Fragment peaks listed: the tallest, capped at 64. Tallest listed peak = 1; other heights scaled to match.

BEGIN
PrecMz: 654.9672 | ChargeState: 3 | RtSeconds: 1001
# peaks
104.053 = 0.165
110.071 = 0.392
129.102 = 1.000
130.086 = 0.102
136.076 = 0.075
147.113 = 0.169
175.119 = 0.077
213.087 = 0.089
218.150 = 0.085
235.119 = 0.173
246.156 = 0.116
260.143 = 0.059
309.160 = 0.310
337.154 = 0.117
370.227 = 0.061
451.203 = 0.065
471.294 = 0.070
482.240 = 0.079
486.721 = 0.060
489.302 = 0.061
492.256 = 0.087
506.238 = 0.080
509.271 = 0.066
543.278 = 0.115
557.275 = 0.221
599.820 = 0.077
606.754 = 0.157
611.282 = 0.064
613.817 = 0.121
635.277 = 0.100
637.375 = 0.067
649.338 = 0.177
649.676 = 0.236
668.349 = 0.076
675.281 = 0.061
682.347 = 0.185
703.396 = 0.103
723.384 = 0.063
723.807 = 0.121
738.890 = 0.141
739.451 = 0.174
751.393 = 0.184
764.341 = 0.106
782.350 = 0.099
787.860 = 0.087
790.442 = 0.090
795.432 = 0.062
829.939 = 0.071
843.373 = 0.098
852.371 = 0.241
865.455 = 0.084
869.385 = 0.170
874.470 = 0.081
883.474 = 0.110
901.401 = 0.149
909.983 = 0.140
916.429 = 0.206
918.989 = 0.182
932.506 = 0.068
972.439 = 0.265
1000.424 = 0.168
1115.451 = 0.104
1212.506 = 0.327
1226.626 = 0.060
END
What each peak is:
y(1) +R 175.12
y(2) +A 246.16
y(4) +ME 506.24
y(5) +E 635.28
y(6) +F 782.35
y(7) +S 869.39
y(8) +M 1000.42
y(9) +D 1115.45
y(10) +P 1212.51
y(10)^2 606.75
y(11)^2 +H 675.28
y(12)^2 +P 723.81
y(13)^2 +K 787.86
y(14)^2 +E 852.37
y(15)^2 +K 916.43
b(2) +MK 260.14
b(6) 751.39
b(8)^2 +PD 482.24
y(6)-18 764.34
y(14)-18^2 843.37
internal EKPH 492.26
Imm-M 104.05
Imm-H 110.07
First choice: MKEKPHPDMSFEMEAR (confidence 99%)
Formula: C83H131N23O26S3 | Theoretical neutral mass: 1961.8798 Da | Bonds covered: 14 of 15 | Protein match: Ribonuclease HII (rnhB, B2UP22) | Location: 1-16 | Precursor neutral mass: 1961.880 Da | Residues the ladder does not order: M13-E14

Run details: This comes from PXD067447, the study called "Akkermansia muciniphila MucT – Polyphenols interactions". The sample was taken from Akkermansia muciniphila ATCC BAA-835. Conditions of this sample: strain: MucT (ATCC BAA-835); material: cells; medium: basal medium; treatment: vehicle control; time: 21 h. The peptides result from digestion with trypsin. The instrument in this experiment was Orbitrap Exploris 480; ions were fragmented by HCD.